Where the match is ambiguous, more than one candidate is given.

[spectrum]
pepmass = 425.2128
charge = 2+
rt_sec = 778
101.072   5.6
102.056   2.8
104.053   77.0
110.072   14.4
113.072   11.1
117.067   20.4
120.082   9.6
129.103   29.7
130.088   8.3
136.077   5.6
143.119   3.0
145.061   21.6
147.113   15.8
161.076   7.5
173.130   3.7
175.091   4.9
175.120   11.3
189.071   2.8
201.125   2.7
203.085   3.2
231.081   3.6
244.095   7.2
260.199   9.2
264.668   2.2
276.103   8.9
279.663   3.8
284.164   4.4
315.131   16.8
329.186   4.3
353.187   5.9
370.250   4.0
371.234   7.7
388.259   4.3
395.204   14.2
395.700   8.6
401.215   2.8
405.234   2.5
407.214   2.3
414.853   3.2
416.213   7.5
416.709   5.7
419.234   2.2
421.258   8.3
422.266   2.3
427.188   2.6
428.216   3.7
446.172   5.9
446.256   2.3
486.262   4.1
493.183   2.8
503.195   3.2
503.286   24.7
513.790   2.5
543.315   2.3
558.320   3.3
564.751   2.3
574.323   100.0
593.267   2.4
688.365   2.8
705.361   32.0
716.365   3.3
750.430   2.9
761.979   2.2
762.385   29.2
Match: SGMADQIK - 0.99
Calculated mass: 848.4062 Da | Error: +5.7 ppm | Explained intensity: 72% | Bonds covered: 7 of 7 | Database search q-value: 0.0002 | Observed mass: 848.411 Da
Fragment ions: 101.072 immonium Q | 104.053 immonium M | 117.067 a2 | 129.103 y1-H2O | 130.088 y1-NH3 | 145.061 b2 | 147.113 y1 | 161.076 int(GM-CO) | 175.091 int(MA-CO) | 189.071 int(GM) | 203.085 int(MA) | 244.095 int(DQ) | 260.199 y2 | 276.103 b3 | 315.131 int(ADQ) | 353.187 y6^2 | 370.250 y3-H2O | 371.234 y3-NH3 | 388.259 y3 | 428.216 int(ADQI) | 446.172 int(MADQ) | 486.262 y4-NH3 | 503.286 y4 | 574.323 y5 | 705.361 y6 | 762.385 y7

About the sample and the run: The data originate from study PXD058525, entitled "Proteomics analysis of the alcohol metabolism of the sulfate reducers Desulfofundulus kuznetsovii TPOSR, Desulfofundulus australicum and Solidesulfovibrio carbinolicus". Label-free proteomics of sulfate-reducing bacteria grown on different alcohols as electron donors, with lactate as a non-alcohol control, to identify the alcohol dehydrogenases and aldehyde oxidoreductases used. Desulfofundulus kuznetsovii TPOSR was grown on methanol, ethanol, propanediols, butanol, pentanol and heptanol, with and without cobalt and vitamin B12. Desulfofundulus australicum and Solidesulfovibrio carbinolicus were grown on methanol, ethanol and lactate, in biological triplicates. Sample details: material: cells; genotype: wild type; treatment: electron donor: methanol; dose: 20 mM; medium: sulfate basal medium with cobalt and vitamin B12; time: mid-exponential phase. Protease: trypsin. Recorded with HCD fragmentation (instrument: Orbitrap Exploris 480).